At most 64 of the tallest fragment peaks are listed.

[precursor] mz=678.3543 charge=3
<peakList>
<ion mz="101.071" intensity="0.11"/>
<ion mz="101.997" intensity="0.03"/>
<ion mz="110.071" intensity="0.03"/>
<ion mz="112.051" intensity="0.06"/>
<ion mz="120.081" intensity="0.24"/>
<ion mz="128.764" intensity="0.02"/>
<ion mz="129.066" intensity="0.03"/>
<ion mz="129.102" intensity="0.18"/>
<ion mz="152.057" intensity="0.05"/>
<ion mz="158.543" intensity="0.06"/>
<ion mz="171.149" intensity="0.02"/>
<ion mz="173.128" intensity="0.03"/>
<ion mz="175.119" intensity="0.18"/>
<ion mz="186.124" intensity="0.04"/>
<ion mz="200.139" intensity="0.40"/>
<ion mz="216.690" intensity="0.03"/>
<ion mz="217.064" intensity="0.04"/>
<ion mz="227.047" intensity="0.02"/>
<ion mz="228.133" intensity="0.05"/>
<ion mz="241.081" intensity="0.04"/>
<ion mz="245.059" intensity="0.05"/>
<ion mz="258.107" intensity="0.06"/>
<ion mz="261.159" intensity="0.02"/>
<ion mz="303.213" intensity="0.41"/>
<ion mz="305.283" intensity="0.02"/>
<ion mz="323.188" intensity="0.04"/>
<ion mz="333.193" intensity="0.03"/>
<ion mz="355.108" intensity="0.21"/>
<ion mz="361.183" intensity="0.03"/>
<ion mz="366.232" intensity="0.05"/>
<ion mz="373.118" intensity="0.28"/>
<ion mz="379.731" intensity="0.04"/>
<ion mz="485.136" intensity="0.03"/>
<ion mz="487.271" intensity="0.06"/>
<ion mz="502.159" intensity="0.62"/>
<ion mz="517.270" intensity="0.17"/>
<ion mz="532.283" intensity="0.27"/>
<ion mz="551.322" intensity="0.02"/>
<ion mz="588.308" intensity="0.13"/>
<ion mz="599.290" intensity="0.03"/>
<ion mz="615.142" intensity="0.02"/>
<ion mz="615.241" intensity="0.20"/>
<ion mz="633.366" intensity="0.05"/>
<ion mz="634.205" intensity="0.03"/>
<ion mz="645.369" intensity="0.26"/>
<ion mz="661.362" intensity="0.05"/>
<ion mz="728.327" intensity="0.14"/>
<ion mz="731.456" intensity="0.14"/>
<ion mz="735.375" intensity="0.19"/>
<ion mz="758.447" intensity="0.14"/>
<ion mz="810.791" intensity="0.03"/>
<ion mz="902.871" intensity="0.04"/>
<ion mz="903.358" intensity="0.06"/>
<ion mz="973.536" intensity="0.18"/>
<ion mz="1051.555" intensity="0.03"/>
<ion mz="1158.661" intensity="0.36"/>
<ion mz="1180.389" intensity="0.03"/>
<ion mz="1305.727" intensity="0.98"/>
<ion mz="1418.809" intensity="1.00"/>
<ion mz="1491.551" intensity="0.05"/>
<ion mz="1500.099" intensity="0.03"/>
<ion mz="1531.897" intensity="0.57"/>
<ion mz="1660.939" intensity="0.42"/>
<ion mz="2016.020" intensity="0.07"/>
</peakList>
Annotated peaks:
- y1, 175.119
- y2, 303.213
- y4, 532.283
- y5, 645.369
- y5^2, 323.188
- y6, 758.447
- y6^2, 379.731
- y9, 973.536
- y9^2, 487.271
- y10^2, 551.322
- y11, 1158.661
- y12, 1305.727
- y13, 1418.809
- y14, 1531.897
- y15, 1660.939
- b2, 245.059
- b3, 373.118
- b4, 502.159
- b5, 615.241
- b6, 728.327
- b2-H2O, 227.047
- b3-H2O, 355.108
- b4-NH3, 485.136
- a2, 217.064
- int(GK), 186.124
- int(IN-CO), 200.139
- int(IN), 228.133
- int(QE), 258.107
- int(LF), 261.159
- int(FGK), 333.193
- imm. Q, 101.071
- imm. F, 120.081
First choice: C[Pyro-carbamidomethyl]TQELLFGKGSALINDKR (confidence 75%); anything else (confidence 25%)
Measured neutral mass: 2032.041 Da

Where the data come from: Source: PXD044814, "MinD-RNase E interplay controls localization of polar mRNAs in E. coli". Taxonomy: Escherichia coli. Experimental condition: strain: chi1488 (minicell-producing); material: minicells (cell poles); extract: anti-GFP pull-down of MS2-GFP-bound RNA, on-bead tryptic digest. Enzyme used for proteolysis: trypsin. Data acquired on Q Exactive Plus. Peaks come from MaxQuant's processed lists, in which most multiply charged fragments are given as 1+.